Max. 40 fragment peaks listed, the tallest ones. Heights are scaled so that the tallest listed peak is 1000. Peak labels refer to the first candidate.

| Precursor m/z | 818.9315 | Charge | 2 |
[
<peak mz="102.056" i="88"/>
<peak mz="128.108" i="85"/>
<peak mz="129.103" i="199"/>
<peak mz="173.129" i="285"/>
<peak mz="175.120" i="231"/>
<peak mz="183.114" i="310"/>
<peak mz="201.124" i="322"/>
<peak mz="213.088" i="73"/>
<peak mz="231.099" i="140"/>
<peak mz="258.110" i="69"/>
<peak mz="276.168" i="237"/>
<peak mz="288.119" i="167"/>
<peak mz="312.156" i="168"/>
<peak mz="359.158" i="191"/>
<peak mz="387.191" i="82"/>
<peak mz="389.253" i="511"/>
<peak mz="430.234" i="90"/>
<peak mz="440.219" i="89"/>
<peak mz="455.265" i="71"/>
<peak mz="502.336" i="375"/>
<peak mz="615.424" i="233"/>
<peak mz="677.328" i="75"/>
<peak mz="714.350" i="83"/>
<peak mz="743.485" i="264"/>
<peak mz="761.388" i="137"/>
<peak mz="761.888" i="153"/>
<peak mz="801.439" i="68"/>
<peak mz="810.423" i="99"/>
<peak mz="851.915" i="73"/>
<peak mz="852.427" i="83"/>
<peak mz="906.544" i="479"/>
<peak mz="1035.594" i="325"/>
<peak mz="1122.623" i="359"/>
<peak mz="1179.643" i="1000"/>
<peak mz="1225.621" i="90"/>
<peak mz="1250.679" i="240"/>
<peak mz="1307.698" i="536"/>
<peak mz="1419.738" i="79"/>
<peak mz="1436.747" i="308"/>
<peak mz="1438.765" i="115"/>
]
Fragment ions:
mz,ion
175.120,y1
276.168,y2
389.253,y3
502.336,y4
615.424,y5
743.485,y6
906.544,y7
1035.594,y8
1122.623,y9
1179.643,y10
1250.679,y11
1307.698,y12
1436.747,y13
201.124,b2
387.191,b4
183.114,b2-H2O
312.156,b3-H2O
440.219,b5-H2O
173.129,a2
810.423,p-NH3++
213.088,int(TE-H2O)
231.099,int(TE)
258.110,int(EGA)
288.119,int(TEG)
359.158,int(TEGA)
102.056,imm E
Sequence: VTEGAGSEYQIILTR (confidence 99%)
Modifications: none; Chemical formula: C71H117N19O25; Precursor error: +1.0 ppm; Share of listed intensity explained: 84%; Cleavages seen: 13 of 14; Protein: Phenylacetate-coenzyme A ligase (SAMN02745219_00225, A0A1M6APC6); Position in protein: 350-364; Observed mass: 1635.848 Da

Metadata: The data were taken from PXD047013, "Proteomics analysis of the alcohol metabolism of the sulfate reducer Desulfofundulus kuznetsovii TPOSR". Taxonomy: Desulfofundulus sp. TPOSR. The sample: strain: TPOSR (DSM 110707); genome: GCF_011393055.1; material: cells; treatment: lactate (20 mM) as electron donor; time: mid-exponential phase. The proteins had been digested by trypsin. Which instrument and fragmentation? Orbitrap Exploris 480 and HCD.